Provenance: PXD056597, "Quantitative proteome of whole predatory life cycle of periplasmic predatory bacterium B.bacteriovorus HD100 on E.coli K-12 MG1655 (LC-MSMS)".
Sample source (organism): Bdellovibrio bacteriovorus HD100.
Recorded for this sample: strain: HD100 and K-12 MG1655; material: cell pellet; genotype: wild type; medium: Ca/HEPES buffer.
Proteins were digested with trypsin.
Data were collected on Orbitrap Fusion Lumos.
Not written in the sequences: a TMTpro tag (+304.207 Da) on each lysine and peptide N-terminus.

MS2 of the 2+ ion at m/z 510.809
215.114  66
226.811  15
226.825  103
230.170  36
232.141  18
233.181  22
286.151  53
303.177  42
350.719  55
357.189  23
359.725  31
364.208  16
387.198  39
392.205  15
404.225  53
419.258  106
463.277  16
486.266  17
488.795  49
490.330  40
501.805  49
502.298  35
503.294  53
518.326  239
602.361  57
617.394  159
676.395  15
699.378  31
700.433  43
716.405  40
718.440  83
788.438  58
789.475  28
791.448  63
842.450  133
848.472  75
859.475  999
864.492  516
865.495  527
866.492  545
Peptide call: NVVTAGR, probability 99%
Modifications: only the fixed ones; Formula: C37[13C]7H78N12[15N]2O13; Calculated mass: 1019.6048 Da; Matched intensity: 26%; Bond coverage: 5 of 6; Organism: Bdellovibrio bacteriovorus; Stretches of unproven order: G6-R7
Labelled peaks: 215.114 -> y2-NH3, 232.141 -> y2, 286.151 -> y3-NH3, 303.177 -> y3, 387.198 -> y4-NH3, 404.225 -> y4, 419.258 -> b1, 486.266 -> y5-NH3, 490.330 -> a2, 501.805 -> precursor-H2O^2, 502.298 -> precursor-NH3^2, 503.294 -> y5, 518.326 -> b2, 602.361 -> y6, 617.394 -> b3, 700.433 -> b4-H2O, 718.440 -> b4, 789.475 -> b5